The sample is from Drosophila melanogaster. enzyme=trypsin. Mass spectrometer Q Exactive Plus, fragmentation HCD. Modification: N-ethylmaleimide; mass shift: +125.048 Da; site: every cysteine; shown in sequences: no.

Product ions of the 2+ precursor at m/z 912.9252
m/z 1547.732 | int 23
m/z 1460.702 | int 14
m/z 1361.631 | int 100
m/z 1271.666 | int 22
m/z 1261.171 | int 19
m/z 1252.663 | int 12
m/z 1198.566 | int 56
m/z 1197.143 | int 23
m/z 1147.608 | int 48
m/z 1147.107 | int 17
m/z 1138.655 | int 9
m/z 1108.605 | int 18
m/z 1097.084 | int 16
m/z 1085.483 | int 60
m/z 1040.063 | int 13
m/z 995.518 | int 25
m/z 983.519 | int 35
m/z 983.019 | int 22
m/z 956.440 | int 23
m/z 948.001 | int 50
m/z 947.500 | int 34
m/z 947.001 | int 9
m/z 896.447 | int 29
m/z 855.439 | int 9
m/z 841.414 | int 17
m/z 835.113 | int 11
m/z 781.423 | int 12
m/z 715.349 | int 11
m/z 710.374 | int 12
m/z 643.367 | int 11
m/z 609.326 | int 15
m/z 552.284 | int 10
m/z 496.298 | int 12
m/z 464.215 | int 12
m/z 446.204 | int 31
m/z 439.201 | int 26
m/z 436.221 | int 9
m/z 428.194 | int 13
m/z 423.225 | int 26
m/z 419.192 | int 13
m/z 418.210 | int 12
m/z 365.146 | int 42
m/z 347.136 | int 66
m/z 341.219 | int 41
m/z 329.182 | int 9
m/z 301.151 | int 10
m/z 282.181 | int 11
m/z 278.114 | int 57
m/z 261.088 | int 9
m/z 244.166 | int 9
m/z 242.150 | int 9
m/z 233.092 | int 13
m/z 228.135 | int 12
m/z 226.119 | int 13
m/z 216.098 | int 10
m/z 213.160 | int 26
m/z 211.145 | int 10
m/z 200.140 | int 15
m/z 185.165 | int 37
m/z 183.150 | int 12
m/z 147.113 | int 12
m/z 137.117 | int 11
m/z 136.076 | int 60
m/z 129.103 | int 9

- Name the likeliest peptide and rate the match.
  YNSVYIEDMTSVFEK (very strong)

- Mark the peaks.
  129.103  y1-H2O
136.076  imm. Y
147.113  y1
261.088  b2-NH3
278.114  b2
301.151  NSV internal
347.136  b3-H2O
365.146  b3
423.225  y3
436.221  a4
446.204  b4-H2O
464.215  b4
609.326  y5
710.374  y6
841.414  y7
956.440  y8
1085.483  y9
1198.566  y10
1361.631  y11
1460.702  y12
1547.732  y13

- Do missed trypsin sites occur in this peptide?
  No missed cleavages.

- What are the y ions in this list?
  y1, y3, y5, y6, y7, y8, y9, y10, y11, y12 and y13.